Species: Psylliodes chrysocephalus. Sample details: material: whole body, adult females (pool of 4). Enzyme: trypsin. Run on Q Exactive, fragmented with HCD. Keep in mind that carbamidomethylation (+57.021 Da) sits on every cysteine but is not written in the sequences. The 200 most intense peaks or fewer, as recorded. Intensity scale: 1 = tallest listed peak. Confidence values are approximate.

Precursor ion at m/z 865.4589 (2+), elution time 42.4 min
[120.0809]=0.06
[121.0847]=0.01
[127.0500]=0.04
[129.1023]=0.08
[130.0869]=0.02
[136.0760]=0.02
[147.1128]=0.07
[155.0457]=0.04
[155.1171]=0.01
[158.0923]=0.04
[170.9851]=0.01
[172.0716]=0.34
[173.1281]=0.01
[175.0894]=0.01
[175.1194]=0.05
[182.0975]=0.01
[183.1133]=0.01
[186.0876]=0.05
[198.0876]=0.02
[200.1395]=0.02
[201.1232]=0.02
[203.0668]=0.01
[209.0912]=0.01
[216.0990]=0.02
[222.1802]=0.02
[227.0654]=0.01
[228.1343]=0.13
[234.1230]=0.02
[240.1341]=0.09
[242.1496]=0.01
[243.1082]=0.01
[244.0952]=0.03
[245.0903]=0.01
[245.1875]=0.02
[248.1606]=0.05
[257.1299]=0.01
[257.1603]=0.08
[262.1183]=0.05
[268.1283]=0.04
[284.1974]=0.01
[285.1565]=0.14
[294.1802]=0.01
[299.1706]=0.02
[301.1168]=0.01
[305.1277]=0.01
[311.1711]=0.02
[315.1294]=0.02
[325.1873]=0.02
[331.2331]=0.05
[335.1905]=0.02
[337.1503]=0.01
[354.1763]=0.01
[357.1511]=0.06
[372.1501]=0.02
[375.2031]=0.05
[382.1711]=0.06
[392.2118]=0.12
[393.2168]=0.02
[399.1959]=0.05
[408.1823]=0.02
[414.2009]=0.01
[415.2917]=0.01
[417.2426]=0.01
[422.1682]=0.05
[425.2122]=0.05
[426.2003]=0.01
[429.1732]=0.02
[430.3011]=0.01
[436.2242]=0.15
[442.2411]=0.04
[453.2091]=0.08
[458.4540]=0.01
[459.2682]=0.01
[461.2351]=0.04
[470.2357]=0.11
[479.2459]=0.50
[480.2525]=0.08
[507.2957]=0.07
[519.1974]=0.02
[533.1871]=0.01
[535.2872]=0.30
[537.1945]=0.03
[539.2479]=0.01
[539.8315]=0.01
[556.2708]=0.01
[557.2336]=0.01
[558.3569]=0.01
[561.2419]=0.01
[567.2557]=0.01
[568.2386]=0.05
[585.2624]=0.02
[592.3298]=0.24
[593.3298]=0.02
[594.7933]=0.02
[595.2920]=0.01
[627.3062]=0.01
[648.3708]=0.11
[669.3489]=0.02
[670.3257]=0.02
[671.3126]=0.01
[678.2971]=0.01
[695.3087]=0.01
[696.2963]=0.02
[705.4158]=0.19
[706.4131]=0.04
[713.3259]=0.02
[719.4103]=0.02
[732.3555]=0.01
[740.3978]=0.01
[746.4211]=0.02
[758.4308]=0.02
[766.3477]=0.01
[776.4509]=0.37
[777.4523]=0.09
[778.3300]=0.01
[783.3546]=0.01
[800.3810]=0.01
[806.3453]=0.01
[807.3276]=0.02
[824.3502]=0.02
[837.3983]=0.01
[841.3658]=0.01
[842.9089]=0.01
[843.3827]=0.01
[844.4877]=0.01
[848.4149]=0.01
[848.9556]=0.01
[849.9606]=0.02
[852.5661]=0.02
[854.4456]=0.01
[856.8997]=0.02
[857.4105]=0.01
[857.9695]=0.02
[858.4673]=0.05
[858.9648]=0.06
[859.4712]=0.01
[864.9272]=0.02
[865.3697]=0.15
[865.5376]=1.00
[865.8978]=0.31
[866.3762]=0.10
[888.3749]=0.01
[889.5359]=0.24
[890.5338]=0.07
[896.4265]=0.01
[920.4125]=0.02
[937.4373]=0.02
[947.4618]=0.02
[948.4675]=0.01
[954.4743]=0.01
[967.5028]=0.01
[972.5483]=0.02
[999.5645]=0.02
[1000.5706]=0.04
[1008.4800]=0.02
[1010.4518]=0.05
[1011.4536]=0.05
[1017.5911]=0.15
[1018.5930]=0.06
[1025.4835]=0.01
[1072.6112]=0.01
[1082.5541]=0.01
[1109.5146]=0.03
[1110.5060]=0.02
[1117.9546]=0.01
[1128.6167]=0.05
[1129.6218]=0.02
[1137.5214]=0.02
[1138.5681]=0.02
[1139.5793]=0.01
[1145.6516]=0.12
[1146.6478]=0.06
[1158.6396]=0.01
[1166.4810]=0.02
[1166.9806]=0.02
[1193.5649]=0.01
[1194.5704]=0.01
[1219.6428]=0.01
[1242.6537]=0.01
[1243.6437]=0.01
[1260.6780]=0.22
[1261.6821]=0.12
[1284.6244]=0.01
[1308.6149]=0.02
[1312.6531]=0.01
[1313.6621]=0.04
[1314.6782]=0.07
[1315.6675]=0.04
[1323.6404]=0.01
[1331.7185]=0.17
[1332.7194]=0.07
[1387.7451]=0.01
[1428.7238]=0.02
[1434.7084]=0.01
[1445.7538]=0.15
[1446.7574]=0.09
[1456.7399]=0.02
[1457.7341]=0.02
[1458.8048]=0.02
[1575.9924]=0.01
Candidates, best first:
  GNINADQQIALISGSTK [very high, 99%]
Modifications: none | Error: +1.5 ppm | Bond coverage: 15 of 16 | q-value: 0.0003 | Taxon: Psylliodes chrysocephalus | Observed mass: 1728.903 Da | Residues whose order the peaks leave open: G1-N2
Peak annotations: 147.1128 is y1 | 248.1606 is y2 | 335.1905 is y3 | 392.2118 is y4 | 479.2459 is y5 | 592.3298 is y6 | 705.4158 is y7 | 776.4509 is y8 | 889.5359 is y9 | 1017.5911 is y10 | 1145.6516 is y11 | 1260.6780 is y12 | 1331.7185 is y13 | 1445.7538 is y14 | 172.0716 is b2 | 285.1565 is b3 | 399.1959 is b4 | 470.2357 is b5 | 585.2624 is b6 | 713.3259 is b7 | 129.1023 is y1-H2O | 130.0869 is y1-NH3 | 461.2351 is y5-H2O | 1000.5706 is y10-NH3 | 1128.6167 is y11-NH3 | 1243.6437 is y12-NH3 | 1314.6782 is y13-NH3 | 1428.7238 is y14-NH3 | 155.0457 is b2-NH3 | 268.1283 is b3-NH3 | 382.1711 is b4-NH3 | 453.2091 is b5-NH3 | 567.2557 is b6-H2O | 568.2386 is b6-NH3 | 695.3087 is b7-H2O | 696.2963 is b7-NH3 | 824.3502 is b8-NH3 | 937.4373 is b9-NH3 | 1008.4800 is b10-NH3 | 257.1603 is a3 | 442.2411 is a5 | 158.0923 is int. NA-CO | 173.1281 is int. IS-CO | 183.1133 is int. IS-H2O | 186.0876 is int. NA | 200.1395 is int. NI-CO | 201.1232 is int. IS | 228.1343 is int. NI | 242.1496 is int. QI | 299.1706 is int. INA | 301.1168 is int. NAD | 315.1294 is int. ADQ | 372.1501 is int. DQQ | 414.2009 is int. INAD | 429.1732 is int. NADQ | 393.2168 is y4 isotope | 480.2525 is y5 isotope | 593.3298 is y6 isotope | 706.4131 is y7 isotope | 777.4523 is y8 isotope | 890.5338 is y9 isotope | 1018.5930 is y10 isotope | 1129.6218 is y11-NH3 isotope | 1146.6478 is y11 isotope | 1261.6821 is y12 isotope | 1332.7194 is y13 isotope | 1446.7574 is y14 isotope